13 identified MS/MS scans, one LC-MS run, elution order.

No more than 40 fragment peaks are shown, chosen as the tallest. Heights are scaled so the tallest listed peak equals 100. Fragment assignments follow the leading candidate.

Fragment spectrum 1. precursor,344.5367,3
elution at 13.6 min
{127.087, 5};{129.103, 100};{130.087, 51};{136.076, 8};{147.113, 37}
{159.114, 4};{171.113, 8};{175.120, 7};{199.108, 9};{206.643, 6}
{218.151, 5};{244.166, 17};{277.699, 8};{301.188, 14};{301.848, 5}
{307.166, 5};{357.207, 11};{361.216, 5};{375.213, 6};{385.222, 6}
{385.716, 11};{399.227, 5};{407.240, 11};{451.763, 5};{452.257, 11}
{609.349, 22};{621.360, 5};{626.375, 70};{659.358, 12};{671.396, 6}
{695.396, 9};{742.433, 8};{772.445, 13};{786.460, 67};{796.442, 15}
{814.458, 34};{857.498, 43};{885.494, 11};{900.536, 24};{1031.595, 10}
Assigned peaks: y1-18 129.10, y1-17 130.09, y1 147.11, b3^2 206.64, y2 218.15, y3-18 301.19, b6^2 357.21, b5-17 609.35, b5 626.38, b6-18 695.40, a7 786.46, b7-18 796.44, b7 814.46, a8 857.50, b8 885.49, prec 1031.60
First choice: RVRVDSTAK 99%
Modifications: none; Neutral mass: 1030.588 Da

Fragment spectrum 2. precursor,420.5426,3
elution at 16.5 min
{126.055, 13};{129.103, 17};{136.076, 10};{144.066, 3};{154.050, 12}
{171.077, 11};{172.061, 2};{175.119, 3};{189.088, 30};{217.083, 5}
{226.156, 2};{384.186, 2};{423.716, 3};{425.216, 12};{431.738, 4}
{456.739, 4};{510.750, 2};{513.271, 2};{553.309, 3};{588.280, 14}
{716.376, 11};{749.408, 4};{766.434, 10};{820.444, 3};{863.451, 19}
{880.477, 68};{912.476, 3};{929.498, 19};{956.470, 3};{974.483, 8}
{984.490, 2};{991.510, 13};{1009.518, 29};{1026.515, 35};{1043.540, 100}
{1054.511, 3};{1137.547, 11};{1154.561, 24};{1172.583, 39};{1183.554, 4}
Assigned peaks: Y immonium 136.08, a2 189.09, b2 217.08, y3 425.22, y7-17^2 456.74, y8-18^2 513.27, y4 588.28, y5 716.38, y7-17 912.48, y7 929.50, y8-17 1026.52, y8 1043.54, y9 1172.58
First choice: SENGRKYSRY 99%
Modifications: none; Neutral mass: 1258.606 Da

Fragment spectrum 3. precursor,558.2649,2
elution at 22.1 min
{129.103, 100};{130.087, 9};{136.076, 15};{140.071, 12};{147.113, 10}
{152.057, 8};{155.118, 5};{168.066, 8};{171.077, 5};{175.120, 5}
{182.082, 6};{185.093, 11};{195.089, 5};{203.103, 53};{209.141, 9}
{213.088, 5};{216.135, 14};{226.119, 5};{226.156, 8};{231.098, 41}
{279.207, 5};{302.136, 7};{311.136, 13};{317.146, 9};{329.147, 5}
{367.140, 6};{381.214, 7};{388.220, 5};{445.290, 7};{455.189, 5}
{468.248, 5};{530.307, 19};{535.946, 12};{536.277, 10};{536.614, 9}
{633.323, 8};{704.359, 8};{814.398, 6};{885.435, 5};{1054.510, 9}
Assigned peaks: Y immonium 136.08, y1 182.08, a2 203.10, b2-18 213.09, b2 231.10, b3 302.14, int. ASSA 317.15, y3 381.21, int. ATSK 388.22, y4 468.25, y8 814.40, y9 885.44
First choice: TEASSATSKAY 99%
Modifications: none; Neutral mass: 1114.515 Da

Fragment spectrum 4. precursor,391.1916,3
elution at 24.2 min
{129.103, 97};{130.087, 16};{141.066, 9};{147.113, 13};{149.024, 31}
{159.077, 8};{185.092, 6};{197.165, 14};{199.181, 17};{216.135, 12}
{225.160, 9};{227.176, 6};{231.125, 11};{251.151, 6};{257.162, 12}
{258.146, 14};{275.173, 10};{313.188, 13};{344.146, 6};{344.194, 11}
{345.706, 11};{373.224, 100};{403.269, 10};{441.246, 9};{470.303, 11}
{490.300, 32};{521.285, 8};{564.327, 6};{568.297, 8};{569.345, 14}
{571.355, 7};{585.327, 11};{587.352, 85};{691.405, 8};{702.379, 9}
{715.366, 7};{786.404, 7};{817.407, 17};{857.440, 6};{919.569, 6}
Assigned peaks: a2 159.08, y4 521.29, y6 715.37, y7 786.40, y8 857.44
First choice: GEQAAGHARQF 90%
Modifications: none; Neutral mass: 1170.553 Da
Looks chimeric with: KLLDDPSKQK (3+, m/z 391.23): y1 147.11, y2 275.17, y3 403.27, y4 490.30, b5 585.33, y5 587.35, y6 702.38, y7 817.41

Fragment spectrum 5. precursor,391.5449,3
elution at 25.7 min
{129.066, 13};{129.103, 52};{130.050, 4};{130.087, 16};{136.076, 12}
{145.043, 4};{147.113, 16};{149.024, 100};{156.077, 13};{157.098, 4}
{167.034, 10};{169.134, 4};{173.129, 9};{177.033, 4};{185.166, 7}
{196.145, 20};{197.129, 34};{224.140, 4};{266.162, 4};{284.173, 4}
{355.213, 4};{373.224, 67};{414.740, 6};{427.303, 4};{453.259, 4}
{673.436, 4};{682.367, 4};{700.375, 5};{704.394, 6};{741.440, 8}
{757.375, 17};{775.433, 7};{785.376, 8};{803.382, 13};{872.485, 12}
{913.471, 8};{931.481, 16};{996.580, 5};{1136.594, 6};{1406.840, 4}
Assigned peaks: y1-18 129.10, y1-17 130.09, y1 147.11, b2-18 224.14, y2-18 266.16, y2 284.17, y7^2 414.74, y6 741.44, y8-18 913.47, y8 931.48
First choice: QICSSIRTHK 90%
Modifications: none; Neutral mass: 1171.613 Da

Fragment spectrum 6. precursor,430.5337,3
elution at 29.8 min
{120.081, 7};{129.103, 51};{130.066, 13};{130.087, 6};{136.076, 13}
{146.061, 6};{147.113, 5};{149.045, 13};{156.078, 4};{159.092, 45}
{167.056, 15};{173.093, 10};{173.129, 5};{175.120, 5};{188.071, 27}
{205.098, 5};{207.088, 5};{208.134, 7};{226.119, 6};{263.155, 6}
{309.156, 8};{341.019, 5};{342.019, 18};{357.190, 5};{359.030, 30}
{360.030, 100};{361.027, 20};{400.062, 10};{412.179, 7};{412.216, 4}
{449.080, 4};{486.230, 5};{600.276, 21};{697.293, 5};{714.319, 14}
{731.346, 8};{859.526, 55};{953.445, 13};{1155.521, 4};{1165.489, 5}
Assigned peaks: W immonium 159.09, a2 173.09, y1 205.10, b3 357.19, b8^2 486.23, b5 600.28, b6-17 697.29, b6 714.32, b8-18 953.45
First choice: AERQDNKENW 99%
Modifications: none; Neutral mass: 1288.579 Da

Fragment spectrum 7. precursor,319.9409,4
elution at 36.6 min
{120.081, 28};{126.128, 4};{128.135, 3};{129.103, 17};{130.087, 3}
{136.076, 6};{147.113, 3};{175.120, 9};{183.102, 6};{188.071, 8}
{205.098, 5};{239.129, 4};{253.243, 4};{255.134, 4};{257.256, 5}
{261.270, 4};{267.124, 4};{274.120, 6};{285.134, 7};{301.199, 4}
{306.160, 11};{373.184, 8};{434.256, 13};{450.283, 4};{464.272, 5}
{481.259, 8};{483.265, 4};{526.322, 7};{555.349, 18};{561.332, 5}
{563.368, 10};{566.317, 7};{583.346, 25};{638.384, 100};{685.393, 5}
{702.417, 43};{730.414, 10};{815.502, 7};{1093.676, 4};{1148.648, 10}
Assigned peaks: F immonium 120.08, y1-18 129.10, y1-17 130.09, y1 147.11, y3 434.26, b4 526.32, a5 555.35, b5-17 566.32, b5 583.35, a6 702.42, b6 730.41
First choice: RVRNGFLMRK 99%
Modifications: none; Neutral mass: 1275.734 Da

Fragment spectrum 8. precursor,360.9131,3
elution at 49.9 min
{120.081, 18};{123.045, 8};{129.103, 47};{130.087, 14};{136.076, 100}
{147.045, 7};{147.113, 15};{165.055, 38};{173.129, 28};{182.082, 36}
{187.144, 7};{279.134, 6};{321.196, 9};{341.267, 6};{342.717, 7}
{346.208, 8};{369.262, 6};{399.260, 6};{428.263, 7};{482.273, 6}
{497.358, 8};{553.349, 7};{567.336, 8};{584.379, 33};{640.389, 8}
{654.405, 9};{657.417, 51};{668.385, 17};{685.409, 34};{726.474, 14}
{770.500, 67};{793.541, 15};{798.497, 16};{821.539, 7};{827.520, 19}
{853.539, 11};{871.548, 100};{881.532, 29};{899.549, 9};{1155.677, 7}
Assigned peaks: b2-17^2 120.08, y1-18 129.10, y1-17 130.09, y1 147.11, y3^2 187.14, a3 341.27, b3 369.26, b4 497.36, y6 584.38, a8 793.54, b8 821.54
First choice: RVLKPGGLLK 90%
Modifications: none; Neutral mass: 1079.717 Da

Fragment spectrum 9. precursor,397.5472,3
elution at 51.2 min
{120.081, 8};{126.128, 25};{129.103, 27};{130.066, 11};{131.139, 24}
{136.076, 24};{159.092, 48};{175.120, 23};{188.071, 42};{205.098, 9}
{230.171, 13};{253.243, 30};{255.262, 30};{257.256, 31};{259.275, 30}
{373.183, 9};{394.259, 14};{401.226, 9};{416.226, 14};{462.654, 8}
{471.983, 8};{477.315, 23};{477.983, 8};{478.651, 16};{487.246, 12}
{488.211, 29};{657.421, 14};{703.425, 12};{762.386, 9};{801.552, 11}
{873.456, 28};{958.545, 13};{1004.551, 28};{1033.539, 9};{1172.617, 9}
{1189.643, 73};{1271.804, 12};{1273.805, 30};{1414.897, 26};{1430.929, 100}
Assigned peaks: W immonium 159.09, y1 205.10, b3 373.18, b4 488.21, y5 703.43, b7 873.46
First choice: SERDTRKLW 90%
Modifications: none; Neutral mass: 1189.620 Da

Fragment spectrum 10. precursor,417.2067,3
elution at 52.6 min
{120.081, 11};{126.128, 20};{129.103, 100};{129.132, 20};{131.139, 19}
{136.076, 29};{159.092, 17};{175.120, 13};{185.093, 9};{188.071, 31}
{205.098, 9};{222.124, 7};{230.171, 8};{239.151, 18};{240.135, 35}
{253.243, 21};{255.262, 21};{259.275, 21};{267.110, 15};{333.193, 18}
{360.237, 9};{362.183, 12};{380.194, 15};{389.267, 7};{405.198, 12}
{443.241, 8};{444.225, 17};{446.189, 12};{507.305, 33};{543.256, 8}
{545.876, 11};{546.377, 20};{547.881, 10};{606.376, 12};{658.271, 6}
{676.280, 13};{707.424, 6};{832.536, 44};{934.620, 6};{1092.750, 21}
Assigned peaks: W immonium 159.09, y1 205.10, y2 333.19, y6-17^2 380.19, y3-18 443.24, y3-17 444.23, b6-18 658.27, b6 676.28
First choice: TEKDSDLQKW 90%
Modifications: none; Neutral mass: 1248.598 Da

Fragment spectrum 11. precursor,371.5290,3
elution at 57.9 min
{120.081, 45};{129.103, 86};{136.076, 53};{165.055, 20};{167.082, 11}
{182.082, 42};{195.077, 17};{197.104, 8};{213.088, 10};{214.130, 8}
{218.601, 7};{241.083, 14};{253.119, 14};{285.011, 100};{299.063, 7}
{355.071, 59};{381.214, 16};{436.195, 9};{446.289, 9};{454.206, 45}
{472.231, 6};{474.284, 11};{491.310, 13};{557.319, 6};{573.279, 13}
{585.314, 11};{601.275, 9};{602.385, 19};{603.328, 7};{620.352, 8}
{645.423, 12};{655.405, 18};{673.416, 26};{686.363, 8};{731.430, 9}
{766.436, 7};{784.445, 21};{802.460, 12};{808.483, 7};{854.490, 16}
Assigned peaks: F immonium 120.08, Y immonium 136.08, y1 182.08, b2-18 241.08, y2 253.12, y3 381.21, b4-18 454.21, int. GRFL 474.28, b5-18 601.28, y7 854.49
First choice: EEGRFLKAY 99%
Modifications: none; Neutral mass: 1111.565 Da

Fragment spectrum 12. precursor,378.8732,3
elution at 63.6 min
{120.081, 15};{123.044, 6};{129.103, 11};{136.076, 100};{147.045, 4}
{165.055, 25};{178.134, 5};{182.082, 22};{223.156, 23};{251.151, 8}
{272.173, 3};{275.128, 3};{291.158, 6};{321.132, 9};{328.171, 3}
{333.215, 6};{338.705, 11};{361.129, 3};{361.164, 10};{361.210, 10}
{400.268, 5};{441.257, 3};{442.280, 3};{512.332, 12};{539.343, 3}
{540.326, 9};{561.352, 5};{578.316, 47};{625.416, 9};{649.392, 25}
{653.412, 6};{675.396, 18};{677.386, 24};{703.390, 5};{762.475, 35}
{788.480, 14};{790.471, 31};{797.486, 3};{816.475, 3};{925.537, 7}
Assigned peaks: Y immonium 136.08, y1 182.08, a2 223.16, b2 251.15, int. INGR 441.26, b5 578.32, a6 649.39, b6 677.39, a7 762.48, b7 790.47
First choice: HINGRVLYY 99%
Modifications: none; Neutral mass: 1133.598 Da

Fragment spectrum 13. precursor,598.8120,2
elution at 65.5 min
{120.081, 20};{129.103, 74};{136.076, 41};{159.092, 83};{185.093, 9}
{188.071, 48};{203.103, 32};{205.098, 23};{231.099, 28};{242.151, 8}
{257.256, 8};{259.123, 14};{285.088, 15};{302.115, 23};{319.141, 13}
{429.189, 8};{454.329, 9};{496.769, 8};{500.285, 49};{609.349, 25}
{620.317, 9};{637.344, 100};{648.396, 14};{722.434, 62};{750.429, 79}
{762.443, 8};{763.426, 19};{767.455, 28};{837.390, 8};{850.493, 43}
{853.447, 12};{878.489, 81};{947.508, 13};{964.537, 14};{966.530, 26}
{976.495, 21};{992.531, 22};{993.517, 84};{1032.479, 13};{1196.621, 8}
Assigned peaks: W immonium 159.09, a2 203.10, y1 205.10, b2 231.10, int. LQ 242.15, y2-17 302.12, y2 319.14, y3-18 429.19, b8^2 496.77, b4 500.29, a5 609.35, b5-17 620.32, b5 637.34, a6 722.43, b6 750.43, a7 850.49, y6 853.45, b7 878.49, a8 964.54, y7 966.53, b8 992.53, prec 1196.62
First choice: TELRHLQNW 99%
Modifications: none; Neutral mass: 1195.609 Da

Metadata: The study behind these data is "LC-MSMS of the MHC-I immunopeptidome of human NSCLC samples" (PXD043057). Sample species: Homo sapiens. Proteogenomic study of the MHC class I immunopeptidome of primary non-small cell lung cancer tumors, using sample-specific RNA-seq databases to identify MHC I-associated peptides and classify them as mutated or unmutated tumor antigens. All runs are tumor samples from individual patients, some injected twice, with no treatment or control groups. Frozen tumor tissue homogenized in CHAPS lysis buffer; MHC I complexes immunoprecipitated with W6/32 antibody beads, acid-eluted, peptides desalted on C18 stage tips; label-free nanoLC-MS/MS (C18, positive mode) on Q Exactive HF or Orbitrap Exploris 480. The sample: material: lung tumor tissue; clinical group: non-small cell lung carcinoma; extract: MHC class I immunoprecipitation (W6/32), eluted peptides. Which protease was used? None; the peptides were measured undigested.